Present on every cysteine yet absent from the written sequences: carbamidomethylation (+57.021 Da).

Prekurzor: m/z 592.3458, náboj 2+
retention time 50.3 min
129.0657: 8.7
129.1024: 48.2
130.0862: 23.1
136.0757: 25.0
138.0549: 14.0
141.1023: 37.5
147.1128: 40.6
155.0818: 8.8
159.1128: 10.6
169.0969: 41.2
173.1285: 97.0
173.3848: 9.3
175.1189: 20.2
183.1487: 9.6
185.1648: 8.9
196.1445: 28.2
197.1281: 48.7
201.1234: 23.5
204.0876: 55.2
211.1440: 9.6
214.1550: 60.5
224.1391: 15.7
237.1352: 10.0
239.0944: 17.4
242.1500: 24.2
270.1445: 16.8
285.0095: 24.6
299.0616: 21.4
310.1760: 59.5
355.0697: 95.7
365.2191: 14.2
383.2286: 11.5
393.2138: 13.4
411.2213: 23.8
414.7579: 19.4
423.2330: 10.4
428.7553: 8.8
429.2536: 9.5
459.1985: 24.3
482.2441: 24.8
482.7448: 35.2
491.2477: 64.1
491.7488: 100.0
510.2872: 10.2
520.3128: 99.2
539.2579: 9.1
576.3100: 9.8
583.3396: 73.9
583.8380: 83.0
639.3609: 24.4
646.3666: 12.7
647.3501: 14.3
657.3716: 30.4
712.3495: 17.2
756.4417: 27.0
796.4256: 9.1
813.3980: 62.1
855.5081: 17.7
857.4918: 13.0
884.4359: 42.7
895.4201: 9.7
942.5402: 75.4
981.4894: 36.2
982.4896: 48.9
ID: QLSVVHPIYK
Confidence in the match: almost certain
Mass error: +0.8 ppm; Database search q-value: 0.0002; Residues the ladder does not order: Q1-L2, P7-I8
Peak labels:
129.1024 y(1)-18
130.0862 y(1)-17
136.0757 Y immonium
147.1128 y(1)
214.1550 a(2)
224.1391 b(2)-18
242.1500 b(2)
310.1760 y(2)
411.2213 b(4)-17
423.2330 int(SVVH)
428.7553 b(8)-18^2+
429.2536 b(8)-18^2+ 13C
510.2872 b(5)-17
520.3128 y(4)
583.3396 p-18^2+
583.8380 p-17^2+
646.3666 b(6)-18
647.3501 b(6)-17
657.3716 y(5)
756.4417 y(6)
855.5081 y(7)
857.4918 b(8)-17
942.5402 y(8)

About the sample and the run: Sample conditions: organism: human gut microbiota; material: fecal microbes (stool). Proteolysis: trypsin. Fragmentation: HCD; instrument: Orbitrap Fusion.